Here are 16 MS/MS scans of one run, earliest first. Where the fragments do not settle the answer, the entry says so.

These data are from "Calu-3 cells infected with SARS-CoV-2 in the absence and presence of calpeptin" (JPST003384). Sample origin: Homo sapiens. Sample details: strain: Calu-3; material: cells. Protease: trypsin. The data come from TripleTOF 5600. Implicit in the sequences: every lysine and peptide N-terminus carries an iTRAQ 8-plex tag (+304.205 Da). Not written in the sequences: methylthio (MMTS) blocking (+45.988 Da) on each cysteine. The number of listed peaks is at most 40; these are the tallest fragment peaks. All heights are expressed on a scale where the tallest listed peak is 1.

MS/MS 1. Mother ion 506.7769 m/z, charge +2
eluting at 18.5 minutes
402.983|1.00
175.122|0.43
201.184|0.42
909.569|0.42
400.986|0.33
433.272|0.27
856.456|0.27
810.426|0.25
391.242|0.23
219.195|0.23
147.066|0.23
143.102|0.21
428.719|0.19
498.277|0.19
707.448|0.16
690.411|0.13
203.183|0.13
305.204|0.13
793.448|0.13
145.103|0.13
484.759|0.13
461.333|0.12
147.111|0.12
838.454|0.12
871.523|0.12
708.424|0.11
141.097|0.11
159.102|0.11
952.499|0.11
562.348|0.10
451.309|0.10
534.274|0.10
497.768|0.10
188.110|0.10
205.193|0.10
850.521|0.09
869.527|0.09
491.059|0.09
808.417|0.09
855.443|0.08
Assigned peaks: no assignments
Best candidate: unknown

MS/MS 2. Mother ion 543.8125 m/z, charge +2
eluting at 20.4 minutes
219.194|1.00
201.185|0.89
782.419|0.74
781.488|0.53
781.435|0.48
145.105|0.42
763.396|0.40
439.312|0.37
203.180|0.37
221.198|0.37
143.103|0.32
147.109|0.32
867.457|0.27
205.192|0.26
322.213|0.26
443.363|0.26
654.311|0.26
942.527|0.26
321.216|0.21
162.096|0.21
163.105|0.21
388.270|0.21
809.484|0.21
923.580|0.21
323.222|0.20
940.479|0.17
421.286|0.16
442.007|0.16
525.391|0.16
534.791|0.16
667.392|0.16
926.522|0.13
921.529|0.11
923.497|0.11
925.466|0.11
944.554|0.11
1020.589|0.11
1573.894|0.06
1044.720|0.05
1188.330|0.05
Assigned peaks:
| m/z | ion |
|---|---|
| 667.39 | y6 |
Best candidate: DPQVAPR 0.35

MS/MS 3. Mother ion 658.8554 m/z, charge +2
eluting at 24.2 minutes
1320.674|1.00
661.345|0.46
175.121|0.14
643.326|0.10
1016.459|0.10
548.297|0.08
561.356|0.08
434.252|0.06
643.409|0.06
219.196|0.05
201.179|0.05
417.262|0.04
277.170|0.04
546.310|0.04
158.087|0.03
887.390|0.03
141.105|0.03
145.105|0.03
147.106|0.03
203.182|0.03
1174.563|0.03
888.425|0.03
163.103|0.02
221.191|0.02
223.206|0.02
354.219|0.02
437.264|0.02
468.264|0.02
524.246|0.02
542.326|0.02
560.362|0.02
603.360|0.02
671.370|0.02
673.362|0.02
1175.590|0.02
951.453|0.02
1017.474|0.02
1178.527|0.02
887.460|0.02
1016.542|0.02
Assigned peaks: no assignments
Best candidate: none found

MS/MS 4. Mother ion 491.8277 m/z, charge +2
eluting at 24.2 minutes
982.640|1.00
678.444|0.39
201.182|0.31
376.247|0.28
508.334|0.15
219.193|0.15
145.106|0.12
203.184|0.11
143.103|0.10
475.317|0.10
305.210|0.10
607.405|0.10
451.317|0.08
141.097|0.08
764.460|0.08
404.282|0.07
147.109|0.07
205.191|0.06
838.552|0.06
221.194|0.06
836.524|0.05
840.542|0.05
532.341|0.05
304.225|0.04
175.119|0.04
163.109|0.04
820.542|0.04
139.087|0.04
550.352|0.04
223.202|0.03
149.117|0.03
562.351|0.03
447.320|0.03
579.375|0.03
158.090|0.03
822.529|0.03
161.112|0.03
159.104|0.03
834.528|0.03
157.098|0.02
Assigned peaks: no assignments
Best candidate: unidentified

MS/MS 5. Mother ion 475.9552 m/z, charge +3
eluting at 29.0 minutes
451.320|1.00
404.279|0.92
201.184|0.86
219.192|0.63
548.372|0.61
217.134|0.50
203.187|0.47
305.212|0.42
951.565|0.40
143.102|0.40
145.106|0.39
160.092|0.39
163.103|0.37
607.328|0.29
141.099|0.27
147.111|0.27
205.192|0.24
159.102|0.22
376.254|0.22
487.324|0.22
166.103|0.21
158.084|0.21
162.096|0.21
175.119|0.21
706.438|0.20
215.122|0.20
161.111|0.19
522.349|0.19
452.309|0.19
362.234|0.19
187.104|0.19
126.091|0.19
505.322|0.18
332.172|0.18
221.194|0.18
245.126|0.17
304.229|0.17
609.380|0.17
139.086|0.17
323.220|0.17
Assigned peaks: no assignments
Best candidate: no confident match

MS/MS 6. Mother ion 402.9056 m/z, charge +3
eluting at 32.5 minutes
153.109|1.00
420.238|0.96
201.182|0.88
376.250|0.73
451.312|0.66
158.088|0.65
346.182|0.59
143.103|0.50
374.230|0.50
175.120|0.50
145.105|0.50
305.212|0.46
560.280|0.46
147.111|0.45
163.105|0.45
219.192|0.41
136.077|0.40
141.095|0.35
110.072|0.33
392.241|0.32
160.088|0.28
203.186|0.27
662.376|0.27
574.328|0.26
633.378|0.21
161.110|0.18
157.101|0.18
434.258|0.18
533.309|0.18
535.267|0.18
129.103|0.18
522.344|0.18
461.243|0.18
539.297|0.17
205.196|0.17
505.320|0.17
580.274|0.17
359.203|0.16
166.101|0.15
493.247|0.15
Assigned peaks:
| m/z | ion |
|---|---|
| 175.12 | y1 +R |
| 461.24 | y4 +ASQ |
| 574.33 | y5 +L |
| 392.24 | b1 +S |
| 505.32 | b2 +L |
| 633.38 | b3 +Q |
| 158.09 | y1-NH3 |
| 305.21 | intact tag |
Best candidate: SLQLASQR 0.60

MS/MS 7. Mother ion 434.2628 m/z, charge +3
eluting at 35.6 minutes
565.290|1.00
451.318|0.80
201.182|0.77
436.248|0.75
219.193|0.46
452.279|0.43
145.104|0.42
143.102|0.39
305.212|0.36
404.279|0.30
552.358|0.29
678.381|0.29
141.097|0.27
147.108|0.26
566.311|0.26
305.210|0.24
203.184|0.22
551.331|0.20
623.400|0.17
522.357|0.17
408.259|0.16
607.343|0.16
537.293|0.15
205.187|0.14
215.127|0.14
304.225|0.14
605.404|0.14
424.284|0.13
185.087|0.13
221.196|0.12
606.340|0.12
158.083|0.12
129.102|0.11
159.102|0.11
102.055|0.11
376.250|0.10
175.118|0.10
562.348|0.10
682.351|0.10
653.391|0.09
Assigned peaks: no assignments
Best candidate: no confident match

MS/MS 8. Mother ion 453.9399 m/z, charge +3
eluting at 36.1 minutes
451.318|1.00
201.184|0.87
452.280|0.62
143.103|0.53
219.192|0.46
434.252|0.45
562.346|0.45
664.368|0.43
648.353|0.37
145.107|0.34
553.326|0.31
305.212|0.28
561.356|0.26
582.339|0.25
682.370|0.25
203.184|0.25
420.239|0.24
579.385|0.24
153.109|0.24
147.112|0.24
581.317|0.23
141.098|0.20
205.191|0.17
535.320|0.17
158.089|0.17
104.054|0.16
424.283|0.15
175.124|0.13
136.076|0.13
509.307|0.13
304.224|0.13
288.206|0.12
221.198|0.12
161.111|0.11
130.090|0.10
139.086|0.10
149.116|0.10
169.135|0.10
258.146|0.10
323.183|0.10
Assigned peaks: no assignments
Best candidate: unidentified

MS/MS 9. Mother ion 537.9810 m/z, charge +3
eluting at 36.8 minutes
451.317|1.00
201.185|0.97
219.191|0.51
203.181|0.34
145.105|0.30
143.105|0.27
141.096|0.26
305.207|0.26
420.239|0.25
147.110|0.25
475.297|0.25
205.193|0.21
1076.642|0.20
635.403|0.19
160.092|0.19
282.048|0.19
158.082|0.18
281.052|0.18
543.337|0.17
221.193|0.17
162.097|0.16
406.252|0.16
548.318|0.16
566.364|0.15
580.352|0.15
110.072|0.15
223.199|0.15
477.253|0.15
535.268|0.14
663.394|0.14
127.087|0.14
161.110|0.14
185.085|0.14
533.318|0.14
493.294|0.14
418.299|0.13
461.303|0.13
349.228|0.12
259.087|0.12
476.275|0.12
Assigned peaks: no assignments
Best candidate: unassigned

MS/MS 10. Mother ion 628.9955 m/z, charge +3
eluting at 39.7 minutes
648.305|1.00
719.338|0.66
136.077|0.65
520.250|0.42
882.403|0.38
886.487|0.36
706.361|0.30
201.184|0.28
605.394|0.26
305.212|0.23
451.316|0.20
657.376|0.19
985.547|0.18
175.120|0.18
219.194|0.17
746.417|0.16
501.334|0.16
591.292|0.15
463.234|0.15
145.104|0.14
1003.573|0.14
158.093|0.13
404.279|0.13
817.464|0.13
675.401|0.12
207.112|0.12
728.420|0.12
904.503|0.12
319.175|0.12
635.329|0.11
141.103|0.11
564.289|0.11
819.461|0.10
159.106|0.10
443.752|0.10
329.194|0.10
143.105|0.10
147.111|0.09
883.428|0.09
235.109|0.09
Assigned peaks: no assignments
Best candidate: no confident match

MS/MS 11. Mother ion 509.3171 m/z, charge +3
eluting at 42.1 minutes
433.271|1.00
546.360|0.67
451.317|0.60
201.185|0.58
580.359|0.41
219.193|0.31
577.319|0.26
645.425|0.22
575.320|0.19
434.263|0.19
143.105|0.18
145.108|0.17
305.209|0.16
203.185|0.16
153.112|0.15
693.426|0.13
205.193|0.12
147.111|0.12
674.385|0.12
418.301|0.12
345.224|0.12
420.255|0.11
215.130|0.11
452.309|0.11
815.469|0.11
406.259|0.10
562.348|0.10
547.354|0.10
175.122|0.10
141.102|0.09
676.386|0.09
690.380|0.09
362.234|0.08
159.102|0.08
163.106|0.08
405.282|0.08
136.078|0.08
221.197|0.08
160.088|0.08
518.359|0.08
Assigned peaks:
| m/z | ion |
|---|---|
| 451.32 | y1 +K |
| 580.36 | y2 +E |
| 433.27 | b1 +Q |
| 546.36 | b2 +L |
| 645.43 | b3 +V |
| 562.35 | y2-H2O |
| 405.28 | a1 |
| 518.36 | a2 |
Best candidate: QLVSTLEK 0.75

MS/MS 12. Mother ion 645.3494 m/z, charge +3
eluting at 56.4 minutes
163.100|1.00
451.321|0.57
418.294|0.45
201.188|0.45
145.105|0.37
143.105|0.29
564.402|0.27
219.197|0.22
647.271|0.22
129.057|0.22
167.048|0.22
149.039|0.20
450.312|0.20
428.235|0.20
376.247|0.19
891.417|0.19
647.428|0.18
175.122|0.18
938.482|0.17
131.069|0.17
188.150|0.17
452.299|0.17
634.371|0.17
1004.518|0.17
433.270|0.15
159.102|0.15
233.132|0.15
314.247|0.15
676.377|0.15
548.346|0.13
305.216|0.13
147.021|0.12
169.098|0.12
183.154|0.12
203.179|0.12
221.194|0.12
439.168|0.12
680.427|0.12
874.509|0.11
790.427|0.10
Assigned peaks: no assignments
Best candidate: not identified

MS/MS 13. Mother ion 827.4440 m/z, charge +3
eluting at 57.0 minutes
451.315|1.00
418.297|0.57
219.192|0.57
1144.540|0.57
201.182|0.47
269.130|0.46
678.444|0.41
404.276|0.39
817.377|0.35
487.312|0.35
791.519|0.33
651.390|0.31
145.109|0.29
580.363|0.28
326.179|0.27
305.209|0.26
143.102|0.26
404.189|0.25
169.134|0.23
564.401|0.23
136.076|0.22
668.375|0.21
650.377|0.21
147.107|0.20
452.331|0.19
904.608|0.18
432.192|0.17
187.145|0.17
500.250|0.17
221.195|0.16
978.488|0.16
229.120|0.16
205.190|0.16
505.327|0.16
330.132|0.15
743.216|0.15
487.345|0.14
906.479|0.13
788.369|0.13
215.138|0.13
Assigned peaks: no assignments
Best candidate: unidentified

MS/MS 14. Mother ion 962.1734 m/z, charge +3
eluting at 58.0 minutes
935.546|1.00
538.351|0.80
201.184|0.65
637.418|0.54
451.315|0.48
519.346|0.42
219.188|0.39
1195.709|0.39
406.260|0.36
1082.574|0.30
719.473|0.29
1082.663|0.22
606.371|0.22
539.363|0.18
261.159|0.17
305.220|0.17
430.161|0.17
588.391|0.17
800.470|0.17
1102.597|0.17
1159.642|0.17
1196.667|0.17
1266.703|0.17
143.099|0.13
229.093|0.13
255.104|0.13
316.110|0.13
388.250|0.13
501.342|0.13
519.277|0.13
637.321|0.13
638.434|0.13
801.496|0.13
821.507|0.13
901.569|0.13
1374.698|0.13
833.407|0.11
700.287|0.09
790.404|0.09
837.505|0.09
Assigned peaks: no assignments
Best candidate: no reliable match

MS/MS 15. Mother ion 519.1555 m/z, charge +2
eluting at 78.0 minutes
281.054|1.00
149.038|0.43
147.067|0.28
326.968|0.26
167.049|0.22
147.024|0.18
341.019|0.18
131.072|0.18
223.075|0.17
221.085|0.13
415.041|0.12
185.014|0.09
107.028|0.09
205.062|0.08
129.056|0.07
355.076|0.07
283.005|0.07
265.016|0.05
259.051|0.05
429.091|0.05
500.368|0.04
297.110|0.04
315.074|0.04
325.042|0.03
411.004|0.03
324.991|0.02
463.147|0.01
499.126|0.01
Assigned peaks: no assignments
Best candidate: unassigned

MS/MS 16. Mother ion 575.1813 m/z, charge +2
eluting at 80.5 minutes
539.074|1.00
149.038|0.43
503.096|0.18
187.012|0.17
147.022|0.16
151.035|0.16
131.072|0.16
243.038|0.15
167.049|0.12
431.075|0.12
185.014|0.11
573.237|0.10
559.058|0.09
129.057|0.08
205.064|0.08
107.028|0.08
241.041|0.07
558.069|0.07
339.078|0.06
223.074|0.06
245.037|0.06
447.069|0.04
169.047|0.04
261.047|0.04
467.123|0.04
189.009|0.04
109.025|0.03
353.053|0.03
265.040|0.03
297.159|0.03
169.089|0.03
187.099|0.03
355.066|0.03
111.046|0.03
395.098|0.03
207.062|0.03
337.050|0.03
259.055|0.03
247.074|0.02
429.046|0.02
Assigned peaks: no assignments
Best candidate: not identified